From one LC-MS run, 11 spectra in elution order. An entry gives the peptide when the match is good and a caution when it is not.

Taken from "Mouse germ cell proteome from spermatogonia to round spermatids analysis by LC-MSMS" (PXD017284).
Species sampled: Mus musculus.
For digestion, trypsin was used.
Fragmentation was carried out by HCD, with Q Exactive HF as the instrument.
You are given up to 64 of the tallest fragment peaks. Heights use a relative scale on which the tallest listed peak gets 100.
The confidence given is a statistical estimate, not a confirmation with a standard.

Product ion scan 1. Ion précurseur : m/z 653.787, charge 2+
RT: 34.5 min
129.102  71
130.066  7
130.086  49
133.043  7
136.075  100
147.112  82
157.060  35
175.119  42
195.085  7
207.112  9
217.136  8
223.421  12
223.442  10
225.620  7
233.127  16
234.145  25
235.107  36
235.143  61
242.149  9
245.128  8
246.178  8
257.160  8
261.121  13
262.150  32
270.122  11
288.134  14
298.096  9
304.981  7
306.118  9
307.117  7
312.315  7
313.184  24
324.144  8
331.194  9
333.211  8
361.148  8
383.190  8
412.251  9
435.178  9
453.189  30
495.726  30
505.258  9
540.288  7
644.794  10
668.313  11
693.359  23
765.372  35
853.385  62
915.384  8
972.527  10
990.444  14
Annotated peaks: y(1) at 147.11, y(1)-H2O at 129.10, y(7) at 853.39, y(1)-NH3 at 130.09, b(3) at 453.19, y(8) 2+ at 495.73, y(6) at 693.36, a(2) at 288.13, y(8) at 990.44, b(3)-H2O at 435.18, y(2) at 246.18, y(3) at 333.21, imm C(cam) at 133.04
Proposed peptides: {"EWHC(cam)SLC(cam)SVK with an M+1 precursor": "99%"}
Intensity explained: 38%

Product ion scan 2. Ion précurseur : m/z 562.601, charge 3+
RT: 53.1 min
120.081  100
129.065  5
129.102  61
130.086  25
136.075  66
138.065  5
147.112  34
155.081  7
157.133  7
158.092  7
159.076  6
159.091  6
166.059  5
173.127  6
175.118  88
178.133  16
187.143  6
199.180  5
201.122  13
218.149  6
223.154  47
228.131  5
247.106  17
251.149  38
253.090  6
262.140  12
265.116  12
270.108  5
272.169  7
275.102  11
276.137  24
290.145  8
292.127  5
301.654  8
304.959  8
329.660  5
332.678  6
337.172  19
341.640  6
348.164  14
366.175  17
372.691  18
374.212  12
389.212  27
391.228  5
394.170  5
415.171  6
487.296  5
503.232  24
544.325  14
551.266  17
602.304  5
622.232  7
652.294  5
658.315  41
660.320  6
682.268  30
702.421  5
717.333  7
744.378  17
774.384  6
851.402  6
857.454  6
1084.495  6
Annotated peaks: imm F at 120.08, y(1) at 175.12, a(2) at 223.15, b(2) at 251.15, y(6) at 682.27, y(3) at 389.21, b(4) at 503.23, b(6) 2+ at 337.17, b(7) 2+ at 372.69, b(7) at 744.38, b(3) at 366.18, b(3)-H2O at 348.16, b(5) 2+ at 301.65, y(2) at 290.15, y(1)-NH3 at 158.09, int. PG at 155.08, int. DH at 253.09, y(6) 2+ at 341.64, b(8) at 857.45, y(7) 2+ at 415.17, y(10) at 1084.50, b(5) at 602.30, y(12)-NH3 2+ at 652.29
Proposed peptides: {"HLDHVAALFPGDVDR and an aluminium ion in place of three protons (+23.958 Da), position not fixed by the fragments": "90%"}

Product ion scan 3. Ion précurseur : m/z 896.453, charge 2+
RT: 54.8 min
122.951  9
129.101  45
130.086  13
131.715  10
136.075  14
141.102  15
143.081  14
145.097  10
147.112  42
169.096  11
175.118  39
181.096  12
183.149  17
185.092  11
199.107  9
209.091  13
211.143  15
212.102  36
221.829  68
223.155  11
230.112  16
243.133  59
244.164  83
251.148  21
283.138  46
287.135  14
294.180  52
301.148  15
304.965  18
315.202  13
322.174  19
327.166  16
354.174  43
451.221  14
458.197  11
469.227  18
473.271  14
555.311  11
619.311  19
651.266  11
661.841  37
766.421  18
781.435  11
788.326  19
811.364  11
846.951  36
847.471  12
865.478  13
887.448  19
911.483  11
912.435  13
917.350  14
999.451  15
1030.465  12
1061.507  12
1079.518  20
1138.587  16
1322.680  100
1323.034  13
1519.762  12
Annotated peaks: y(13) at 1322.68, y(2) at 244.16, y(1)-H2O at 129.10, y(1) at 147.11, y(13) 2+ at 661.84, int. ASA-H2O at 212.10, b(3)-H2O at 322.17, precursor-NH3 2+ at 887.45, b(4) at 469.23, y(8) at 766.42, int. ASAP at 327.17, int. ASA at 230.11, y(11) at 1138.59, b(4)-H2O at 451.22, y(5) at 473.27, b(2)-H2O at 209.09, y(3) at 315.20, y(1)-NH3 at 130.09, y(9) at 865.48, y(9)-H2O at 847.47, y(6)-NH3 at 555.31, a(2) at 199.11
Proposed peptides: {"EPLEPSC(cam)IVGHVASAPK with an M+1 precursor": "99%"}
Intensity explained: 43%

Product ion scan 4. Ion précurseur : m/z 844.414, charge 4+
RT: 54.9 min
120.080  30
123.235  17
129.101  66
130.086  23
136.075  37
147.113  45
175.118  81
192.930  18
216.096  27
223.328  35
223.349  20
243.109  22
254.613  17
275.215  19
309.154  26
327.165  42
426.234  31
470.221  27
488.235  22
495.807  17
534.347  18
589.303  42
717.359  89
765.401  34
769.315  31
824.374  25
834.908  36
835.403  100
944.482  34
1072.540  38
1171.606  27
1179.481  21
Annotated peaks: y(6) at 717.36, y(1) at 175.12, int. PTQ at 327.17, y(5) at 589.30, y(9) at 1072.54, y(8) at 944.48, int. VPTQ at 426.23, y(10) at 1171.61, b(5)-H2O at 470.22, int. PTQ-H2O at 309.15, b(5) at 488.24
Proposed peptides: {"ASETVSEASPSSTASQTGVPTQVVQQVQGTQQR with an M+1 precursor": "60%", "none of these": "40%"}

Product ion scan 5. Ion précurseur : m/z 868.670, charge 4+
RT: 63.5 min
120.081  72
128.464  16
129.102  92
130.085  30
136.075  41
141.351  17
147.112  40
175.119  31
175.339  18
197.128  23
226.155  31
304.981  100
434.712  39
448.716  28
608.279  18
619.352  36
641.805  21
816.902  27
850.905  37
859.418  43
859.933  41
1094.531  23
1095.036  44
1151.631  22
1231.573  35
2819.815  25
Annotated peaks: imm F at 120.08, y(20) 2+ isotope at 1095.04, imm Y at 136.08, y(5) at 619.35, b(23)-NH3 2+ at 1231.57, y(1) at 175.12, b(2) at 226.16, b(8) 2+ at 448.72, y(20) 2+ at 1094.53, b(12) 2+ at 641.81
Proposed peptides: {"KPESPYGHLSDAPDSPRPVMTSEDSGLFSPIR with an M+2 precursor": "60%", "none of these": "40%"}

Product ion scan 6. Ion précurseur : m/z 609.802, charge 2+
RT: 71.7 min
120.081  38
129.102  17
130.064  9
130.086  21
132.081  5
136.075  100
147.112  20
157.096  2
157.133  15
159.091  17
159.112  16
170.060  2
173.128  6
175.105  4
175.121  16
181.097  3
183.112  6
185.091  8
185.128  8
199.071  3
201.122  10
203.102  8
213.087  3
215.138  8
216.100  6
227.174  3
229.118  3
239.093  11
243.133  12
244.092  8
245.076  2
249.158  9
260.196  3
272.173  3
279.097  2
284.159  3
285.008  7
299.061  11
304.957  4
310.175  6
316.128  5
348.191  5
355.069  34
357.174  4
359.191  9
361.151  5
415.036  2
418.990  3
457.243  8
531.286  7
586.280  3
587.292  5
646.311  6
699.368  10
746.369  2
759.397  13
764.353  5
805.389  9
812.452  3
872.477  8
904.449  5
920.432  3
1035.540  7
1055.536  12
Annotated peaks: imm Y at 136.08, imm F at 120.08, y(1)-NH3 at 130.09, y(1) at 147.11, y(1)-H2O at 129.10, y(9) at 1055.54, y(5) at 699.37, y(3) at 457.24, int. N(deam)GA at 244.09, y(2) at 310.18, int. N(deam)GAL at 357.17, y(6) at 812.45, y(4) at 586.28, b(2) at 279.10
Proposed peptides: {"YN(deam)GALLEFYK": "99%"}
Intensity explained: 41%

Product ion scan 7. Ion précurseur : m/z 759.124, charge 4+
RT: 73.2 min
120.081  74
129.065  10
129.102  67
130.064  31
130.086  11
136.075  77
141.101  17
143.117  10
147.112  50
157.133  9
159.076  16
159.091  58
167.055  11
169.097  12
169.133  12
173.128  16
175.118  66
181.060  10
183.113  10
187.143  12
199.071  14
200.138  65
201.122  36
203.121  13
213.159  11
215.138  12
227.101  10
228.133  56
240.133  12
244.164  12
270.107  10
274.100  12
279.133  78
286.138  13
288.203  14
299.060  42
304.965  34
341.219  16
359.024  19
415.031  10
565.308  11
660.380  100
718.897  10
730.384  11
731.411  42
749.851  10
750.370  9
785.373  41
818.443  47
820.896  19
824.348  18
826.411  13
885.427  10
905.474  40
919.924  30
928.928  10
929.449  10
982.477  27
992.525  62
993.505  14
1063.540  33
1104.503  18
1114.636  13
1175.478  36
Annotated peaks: y(6) at 660.38, b(5) 2+ at 279.13, b(2)-H2O 2+ at 120.08, y(1) at 175.12, int. NL-CO at 200.14, y(10) at 992.53, int. NL at 228.13, y(8) at 818.44, y(7) at 731.41, b(15) 2+ at 785.37, y(9) at 905.47, int. SL at 201.12, y(11) at 1063.54, b(18)-H2O 2+ at 919.92, b(16) 2+ at 820.90, int. AP-CO at 141.10, int. SL-CO at 173.13, int. AS at 159.08, y(2) at 288.20, int. LDG at 286.14, b(2)-NH3 at 240.13, int. AP at 169.10, b(14) 2+ at 749.85, b(17) 2+ at 885.43, int. SL-H2O at 183.11, int. AG at 129.07, b(18) 2+ at 928.93
Proposed peptides: {"KQGENKENLDGGLDAAESLASSSAPAGFIR with an M+1 precursor": "90%"}
Intensity explained: 55%

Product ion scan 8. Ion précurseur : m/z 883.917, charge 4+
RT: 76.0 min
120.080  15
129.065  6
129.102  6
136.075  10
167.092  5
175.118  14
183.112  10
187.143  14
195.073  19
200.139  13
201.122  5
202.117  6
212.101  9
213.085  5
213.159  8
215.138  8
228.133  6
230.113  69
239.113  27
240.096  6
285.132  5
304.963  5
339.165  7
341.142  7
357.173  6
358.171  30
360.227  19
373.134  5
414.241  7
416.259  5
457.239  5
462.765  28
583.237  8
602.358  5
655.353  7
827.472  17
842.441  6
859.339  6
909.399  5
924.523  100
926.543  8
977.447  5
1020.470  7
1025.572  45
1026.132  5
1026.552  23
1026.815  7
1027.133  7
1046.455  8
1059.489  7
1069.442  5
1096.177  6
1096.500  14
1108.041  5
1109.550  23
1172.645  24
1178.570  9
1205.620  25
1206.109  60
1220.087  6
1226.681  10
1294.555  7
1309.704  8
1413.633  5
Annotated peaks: y(8) at 924.52, b(2) at 230.11, y(9) at 1025.57, b(3) at 358.17, y(8) 2+ at 462.77, y(10) at 1172.65, y(18) 2+ at 1109.55, y(7) at 827.47, imm F at 120.08, y(1) at 175.12, int. QV-CO at 200.14, imm Y at 136.08, b(2)-H2O at 212.10, y(11) at 1309.70, int. VL at 213.16, b(17)-NH3 2+ at 1046.46, int. QVE-H2O at 339.17, y(7) 2+ at 414.24, b(3)-NH3 at 341.14, y(11) 2+ at 655.35, a(2) at 202.12, int. QV at 228.13, int. QVE at 357.17, b(2)-NH3 at 213.09, int. HF at 285.13, y(3) at 416.26, y(25) 3+ at 1026.13, int. EQD at 373.13, b(4) at 457.24, y(5) at 602.36
Proposed peptides: {"TQQVEQDMFAHPYQYELDHFTPPQSVLQR": "90%"}
Intensity explained: 58%

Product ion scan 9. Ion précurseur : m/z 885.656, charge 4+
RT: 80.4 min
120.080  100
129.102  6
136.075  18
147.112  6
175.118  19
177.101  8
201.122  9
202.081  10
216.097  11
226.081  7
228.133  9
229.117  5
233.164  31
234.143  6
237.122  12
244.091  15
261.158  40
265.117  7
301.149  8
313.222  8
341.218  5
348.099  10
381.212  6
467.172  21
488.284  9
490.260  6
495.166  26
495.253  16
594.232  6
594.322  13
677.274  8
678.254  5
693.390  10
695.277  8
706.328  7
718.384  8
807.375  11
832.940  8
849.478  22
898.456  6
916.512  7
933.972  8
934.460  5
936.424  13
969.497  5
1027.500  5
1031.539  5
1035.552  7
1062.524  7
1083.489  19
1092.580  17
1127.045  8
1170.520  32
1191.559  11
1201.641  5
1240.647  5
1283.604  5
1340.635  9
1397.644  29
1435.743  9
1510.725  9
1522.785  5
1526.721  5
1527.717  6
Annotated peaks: imm F at 120.08, b(4) at 495.17, a(4) at 467.17, y(1) at 175.12, imm Y at 136.08, y(23) 2+ at 1191.56, b(3) at 348.10, y(13) at 1435.74, b(6)-H2O at 677.27, y(18) 2+ at 933.97, y(16) 2+ at 832.94, y(13) 2+ at 718.38, b(6) at 695.28, y(22) 2+ at 1127.05, int. SNV at 301.15, y(21) 2+ at 1062.52, y(8) at 916.51, b(5) at 594.23, y(17) 2+ at 898.46, y(11) at 1201.64, y(9) at 1031.54, y(19) 2+ at 969.50, y(14) at 1522.79
Proposed peptides: {"C(pyrocam)FGFVTYSNVEEADAAMAASPHAVDGNTVELKR": "70%", "none of these": "30%"}

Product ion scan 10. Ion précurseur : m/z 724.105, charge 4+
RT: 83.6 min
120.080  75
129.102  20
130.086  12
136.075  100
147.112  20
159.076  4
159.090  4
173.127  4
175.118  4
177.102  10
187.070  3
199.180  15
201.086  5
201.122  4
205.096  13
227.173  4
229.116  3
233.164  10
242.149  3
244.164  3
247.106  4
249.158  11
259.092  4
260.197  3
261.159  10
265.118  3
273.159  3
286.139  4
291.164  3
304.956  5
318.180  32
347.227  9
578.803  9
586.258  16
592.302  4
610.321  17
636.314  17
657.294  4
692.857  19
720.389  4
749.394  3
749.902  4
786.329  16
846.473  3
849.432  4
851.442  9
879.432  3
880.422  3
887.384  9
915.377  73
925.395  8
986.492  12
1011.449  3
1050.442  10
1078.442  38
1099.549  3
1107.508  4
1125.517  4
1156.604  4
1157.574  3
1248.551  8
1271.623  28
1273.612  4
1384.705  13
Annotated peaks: imm Y at 136.08, imm F at 120.08, b(8) at 915.38, b(9) at 1078.44, int. LGF at 318.18, y(11) at 1271.62, y(1) at 147.11, y(1)-H2O at 129.10, y(12) 2+ at 692.86, y(11) 2+ at 636.31, b(7) at 786.33, b(5) at 586.26, int. IL-CO at 199.18, int. GF at 205.10, y(12) at 1384.71, y(8) at 986.49, y(1)-NH3 at 130.09, int. FI-CO at 233.16, a(9) at 1050.44, int. GF-CO at 177.10, int. FI at 261.16, a(8) at 887.38, y(3) at 347.23, y(10) 2+ at 578.80, y(15) 2+ at 851.44, b(11) at 1248.55, int. AE at 201.09, int. IL at 227.17, y(10) at 1156.60, int. LS at 201.12, y(13) 2+ isotope at 749.90, int. EE at 259.09, y(6) at 720.39, int. DA-CO at 159.08, b(6) at 657.29, int. LS-CO at 173.13, y(7) at 849.43, int. LN(deam)G at 286.14, int. LN(deam) at 229.12, y(13) 2+ at 749.39, int. DA at 187.07, y(2) at 260.20
Proposed peptides: {"GRQEDAEEYLGFILN(deam)GLHEEMLSLK with an M+1 precursor": "90%"}
Intensity explained: 86%

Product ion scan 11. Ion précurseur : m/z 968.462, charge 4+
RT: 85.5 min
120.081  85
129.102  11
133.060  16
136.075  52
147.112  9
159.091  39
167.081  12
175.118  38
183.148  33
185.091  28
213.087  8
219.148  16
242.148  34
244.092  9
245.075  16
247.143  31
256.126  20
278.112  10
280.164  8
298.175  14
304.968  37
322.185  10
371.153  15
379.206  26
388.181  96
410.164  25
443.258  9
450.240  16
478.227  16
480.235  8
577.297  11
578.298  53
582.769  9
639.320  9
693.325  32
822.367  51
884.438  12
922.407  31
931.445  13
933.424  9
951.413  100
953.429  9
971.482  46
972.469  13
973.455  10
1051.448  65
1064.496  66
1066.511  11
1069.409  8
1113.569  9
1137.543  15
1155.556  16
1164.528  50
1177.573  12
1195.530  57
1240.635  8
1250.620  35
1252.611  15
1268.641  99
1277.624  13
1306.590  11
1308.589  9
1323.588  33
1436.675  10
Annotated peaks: y(8) at 951.41, b(11) at 1268.64, imm F at 120.08, y(9) at 1064.50, y(10) at 1195.53, y(5) at 578.30, y(7) at 822.37, b(8) at 971.48, y(1) at 175.12, b(11)-H2O at 1250.62, int. LQ at 242.15, y(11) at 1323.59, y(6) at 693.33, b(2) at 247.14, int. SP at 185.09, y(3) at 379.21, int. PPPAD at 478.23, y(4) at 450.24, int. ED at 245.08, a(2) at 219.15, b(10) at 1155.56, b(10)-H2O at 1137.54, int. PSI at 298.18, int. SP-H2O at 167.08, b(7) at 884.44, int. PPPADV at 577.30, y(12) at 1436.68, y(2) at 322.19, y(16)-NH3 2+ at 953.43, int. DQ at 244.09, a(11) at 1240.64, int. PSI-H2O at 280.16
Proposed peptides: {"VFINIC(cam)HSPSIPPPADVTEDELLQMLEEDQAGFR with an M+3 precursor": "95%"}
Intensity explained: 60%